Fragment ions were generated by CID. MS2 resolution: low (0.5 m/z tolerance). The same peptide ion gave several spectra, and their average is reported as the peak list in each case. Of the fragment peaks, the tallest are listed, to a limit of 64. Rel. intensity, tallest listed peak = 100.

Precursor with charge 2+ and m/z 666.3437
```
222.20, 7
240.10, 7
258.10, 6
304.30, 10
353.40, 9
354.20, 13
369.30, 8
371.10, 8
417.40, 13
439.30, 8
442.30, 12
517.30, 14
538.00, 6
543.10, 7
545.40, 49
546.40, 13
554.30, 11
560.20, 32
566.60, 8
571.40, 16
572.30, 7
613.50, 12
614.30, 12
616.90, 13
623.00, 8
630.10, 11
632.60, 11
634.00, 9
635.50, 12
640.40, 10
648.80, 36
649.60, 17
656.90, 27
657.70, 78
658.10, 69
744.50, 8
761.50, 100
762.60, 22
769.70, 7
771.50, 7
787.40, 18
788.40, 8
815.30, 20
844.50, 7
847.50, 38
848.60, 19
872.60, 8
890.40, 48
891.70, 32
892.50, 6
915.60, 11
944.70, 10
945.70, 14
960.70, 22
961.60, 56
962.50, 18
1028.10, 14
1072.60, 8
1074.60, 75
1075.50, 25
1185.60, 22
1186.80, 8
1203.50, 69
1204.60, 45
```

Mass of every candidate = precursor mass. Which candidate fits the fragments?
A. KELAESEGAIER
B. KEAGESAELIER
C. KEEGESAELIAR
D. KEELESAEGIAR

Select A (KELAESEGAIER). Count the b and y ions that match: 18 for A, 8 for B, 5 for C and 7 for D.

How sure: secure
Assignments:
761.50: y7
657.70: parent-H2O++
1074.60: y10
1203.50: y11
961.60: y9
545.40: y5
890.40: y8
1204.60: y11 isotope
1075.50: y10 isotope
1185.60: y11-H2O
762.60: y7 isotope
962.50: y9 isotope
787.40: b7
571.40: b5
354.20: b3-NH3
417.40: y3
546.40: y5 isotope
442.30: b4
554.30: b5-NH3
915.60: b9
640.40: b6-H2O
304.30: y2
353.40: b3-H2O
371.10: b3
744.50: y7-NH3
872.60: y8-H2O
788.40: b7 isotope
240.10: b2-H2O
572.30: b5 isotope
844.50: b8
538.00: y10++
258.10: b2